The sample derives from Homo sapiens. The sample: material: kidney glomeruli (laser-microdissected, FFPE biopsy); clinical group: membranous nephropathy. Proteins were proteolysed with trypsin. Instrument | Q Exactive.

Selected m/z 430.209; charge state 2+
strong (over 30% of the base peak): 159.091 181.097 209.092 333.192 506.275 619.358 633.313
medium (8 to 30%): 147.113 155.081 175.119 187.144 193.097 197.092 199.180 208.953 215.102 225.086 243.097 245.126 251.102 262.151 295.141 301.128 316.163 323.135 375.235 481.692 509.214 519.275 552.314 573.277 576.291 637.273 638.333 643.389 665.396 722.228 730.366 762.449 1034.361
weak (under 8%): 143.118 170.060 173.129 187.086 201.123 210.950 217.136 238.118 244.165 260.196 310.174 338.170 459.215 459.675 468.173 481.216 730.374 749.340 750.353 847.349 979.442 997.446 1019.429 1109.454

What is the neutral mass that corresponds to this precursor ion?
The value is 858.403 Da, the product of (m/z − 1.00728) and 2.

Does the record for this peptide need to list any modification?
No.

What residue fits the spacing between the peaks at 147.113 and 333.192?
Difference 186.079, in line with tryptophan (W) (residue mass 186.079).

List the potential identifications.
#1 EPGGWWK: 99%

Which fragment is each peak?
147.113 = y1, 159.091 = imm(W), 209.092 = b2-H2O, 301.128 = int. GGW, 316.163 = y2-NH3, 323.135 = b4-H2O, 333.192 = y2, 509.214 = b5-H2O, 519.275 = y3, 576.291 = y4, 633.313 = y5, 730.366 = y6

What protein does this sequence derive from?
1-phosphatidylinositol 4,5-bisphosphate phosphodiesterase gamma-2 (PLCG2, P16885), residues 802 to 808.

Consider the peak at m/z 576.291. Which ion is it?
You are looking at y4 at m/z 576.291, which corresponds to the last 4 residues (GWWK), charge 1+.

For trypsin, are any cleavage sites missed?
None present.